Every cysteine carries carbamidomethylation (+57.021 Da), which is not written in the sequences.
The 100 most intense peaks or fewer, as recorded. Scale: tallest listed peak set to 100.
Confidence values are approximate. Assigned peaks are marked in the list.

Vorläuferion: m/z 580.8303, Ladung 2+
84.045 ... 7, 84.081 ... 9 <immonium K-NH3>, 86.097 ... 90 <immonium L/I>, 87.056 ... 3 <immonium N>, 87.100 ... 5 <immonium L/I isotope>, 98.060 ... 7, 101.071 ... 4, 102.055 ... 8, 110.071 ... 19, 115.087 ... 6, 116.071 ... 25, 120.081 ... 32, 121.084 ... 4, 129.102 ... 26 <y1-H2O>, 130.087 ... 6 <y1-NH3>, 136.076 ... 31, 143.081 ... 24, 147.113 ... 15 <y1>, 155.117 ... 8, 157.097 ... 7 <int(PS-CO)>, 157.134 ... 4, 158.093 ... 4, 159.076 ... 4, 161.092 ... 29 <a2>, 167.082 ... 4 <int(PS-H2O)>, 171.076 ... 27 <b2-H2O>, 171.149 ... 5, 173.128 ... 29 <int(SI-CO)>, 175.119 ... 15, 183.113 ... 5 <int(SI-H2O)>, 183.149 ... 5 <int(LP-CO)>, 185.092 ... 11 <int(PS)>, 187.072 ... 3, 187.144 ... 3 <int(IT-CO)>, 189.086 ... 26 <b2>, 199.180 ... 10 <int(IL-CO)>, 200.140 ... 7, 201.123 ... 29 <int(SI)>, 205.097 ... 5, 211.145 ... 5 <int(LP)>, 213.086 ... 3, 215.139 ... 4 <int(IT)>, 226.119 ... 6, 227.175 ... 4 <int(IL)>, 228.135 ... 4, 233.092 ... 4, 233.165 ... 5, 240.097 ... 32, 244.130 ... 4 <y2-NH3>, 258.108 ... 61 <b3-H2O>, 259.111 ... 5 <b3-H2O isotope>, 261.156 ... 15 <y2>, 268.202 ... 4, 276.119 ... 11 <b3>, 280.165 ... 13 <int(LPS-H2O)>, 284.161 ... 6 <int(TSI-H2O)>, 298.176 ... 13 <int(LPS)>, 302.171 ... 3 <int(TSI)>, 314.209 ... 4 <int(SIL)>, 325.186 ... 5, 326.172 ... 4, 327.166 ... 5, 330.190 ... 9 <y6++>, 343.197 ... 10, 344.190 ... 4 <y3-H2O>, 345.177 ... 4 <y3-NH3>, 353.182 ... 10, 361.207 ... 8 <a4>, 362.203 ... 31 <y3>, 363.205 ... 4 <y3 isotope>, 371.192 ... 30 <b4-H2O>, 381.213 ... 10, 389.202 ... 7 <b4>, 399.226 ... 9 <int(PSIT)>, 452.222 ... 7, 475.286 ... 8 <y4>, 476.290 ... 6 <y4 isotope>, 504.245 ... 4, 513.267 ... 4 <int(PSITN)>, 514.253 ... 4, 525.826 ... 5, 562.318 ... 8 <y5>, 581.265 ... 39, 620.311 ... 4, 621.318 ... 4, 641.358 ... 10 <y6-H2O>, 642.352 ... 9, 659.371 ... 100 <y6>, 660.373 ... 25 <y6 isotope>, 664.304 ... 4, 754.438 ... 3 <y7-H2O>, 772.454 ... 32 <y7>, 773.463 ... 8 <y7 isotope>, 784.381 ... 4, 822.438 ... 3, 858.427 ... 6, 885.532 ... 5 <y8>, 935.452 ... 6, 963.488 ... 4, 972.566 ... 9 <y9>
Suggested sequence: STSILPSITNK
Probability correct: 0.99
Other candidates: none found
PTMs: none
Calculated monoisotopic mass: 1159.6449 Da
Mass error: +1.0 ppm
Matched intensity: 66%
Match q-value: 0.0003
Residues whose order the peaks leave open: S1-T2

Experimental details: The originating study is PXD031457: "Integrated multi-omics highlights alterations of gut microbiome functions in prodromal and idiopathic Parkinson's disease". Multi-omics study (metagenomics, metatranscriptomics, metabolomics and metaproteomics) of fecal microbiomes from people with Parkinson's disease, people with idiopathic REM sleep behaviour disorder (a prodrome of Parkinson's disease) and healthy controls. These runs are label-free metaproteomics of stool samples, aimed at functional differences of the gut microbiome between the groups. Experimental condition: organism: human gut metagenome; material: feces. Protease for the digest: trypsin. Spectra were acquired on Q Exactive HF.